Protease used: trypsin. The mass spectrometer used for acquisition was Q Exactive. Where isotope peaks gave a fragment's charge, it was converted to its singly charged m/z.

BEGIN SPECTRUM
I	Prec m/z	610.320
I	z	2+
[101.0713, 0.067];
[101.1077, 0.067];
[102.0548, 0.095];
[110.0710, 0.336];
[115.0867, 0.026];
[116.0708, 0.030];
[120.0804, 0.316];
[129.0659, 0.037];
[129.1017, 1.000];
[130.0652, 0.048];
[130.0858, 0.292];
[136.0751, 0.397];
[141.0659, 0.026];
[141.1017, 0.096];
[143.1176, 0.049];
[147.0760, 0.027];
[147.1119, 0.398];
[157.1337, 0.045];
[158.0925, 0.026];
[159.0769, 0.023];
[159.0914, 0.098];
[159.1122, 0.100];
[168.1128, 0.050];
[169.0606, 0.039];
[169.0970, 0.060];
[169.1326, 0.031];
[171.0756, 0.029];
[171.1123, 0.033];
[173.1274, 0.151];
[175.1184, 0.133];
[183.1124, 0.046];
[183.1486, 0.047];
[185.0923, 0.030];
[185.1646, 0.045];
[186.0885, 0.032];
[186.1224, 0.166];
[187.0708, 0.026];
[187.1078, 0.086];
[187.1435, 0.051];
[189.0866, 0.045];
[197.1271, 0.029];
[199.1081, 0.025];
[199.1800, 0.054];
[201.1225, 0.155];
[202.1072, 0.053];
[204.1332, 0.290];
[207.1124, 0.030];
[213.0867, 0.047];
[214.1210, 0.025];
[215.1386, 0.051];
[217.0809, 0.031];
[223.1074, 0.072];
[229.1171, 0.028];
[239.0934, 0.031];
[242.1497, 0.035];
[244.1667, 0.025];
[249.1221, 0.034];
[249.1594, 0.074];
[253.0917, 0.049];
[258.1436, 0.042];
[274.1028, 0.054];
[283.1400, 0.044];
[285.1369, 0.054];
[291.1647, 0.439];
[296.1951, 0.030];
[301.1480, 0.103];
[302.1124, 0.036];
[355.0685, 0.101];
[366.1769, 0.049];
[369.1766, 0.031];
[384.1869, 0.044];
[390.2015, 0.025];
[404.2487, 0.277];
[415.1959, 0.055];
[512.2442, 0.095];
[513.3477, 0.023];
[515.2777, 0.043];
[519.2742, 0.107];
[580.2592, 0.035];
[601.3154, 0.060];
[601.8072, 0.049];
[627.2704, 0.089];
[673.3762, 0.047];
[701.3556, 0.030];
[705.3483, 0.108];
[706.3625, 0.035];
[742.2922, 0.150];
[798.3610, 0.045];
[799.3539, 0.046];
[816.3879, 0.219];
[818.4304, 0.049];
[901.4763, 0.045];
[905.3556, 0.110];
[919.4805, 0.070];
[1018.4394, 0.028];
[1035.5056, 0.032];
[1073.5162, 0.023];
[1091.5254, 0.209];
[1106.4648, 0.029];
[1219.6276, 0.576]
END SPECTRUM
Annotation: y1 at 147.1119, y2 at 204.1332, y3 at 291.1647, y4 at 404.2487, y5 at 519.2742, y6 at 705.3483, y7 at 818.4304, y8 at 919.4805, y10 at 1091.5254, b2 at 186.1224, b3 at 301.1480, b5 at 515.2777, b5²⁺ at 258.1436, b6 at 701.3556, b7 at 816.3879, b10 at 1073.5162, y1-H2O at 129.1017, y1-NH3 at 130.0858, y2-NH3 at 187.1078, y8-H2O at 901.4763, b2-H2O at 168.1128, b2-NH3 at 169.0970, b3-H2O at 283.1400, b4-H2O at 384.1869, b7-H2O at 798.3610, b7-NH3 at 799.3539, a1 at 101.1077, precursor-H2O²⁺ at 601.3154, precursor-NH3²⁺ at 601.8072, precursor at 1219.6276, int. GDT at 274.1028, int. LWD at 415.1959, W immonium at 159.0914
Proposed sequence: KGDTLWDISGK
Assignment confidence: confident
Next best: none found
Molecular formula: C54H86N14O18; Calculated mass: 1218.6245 Da; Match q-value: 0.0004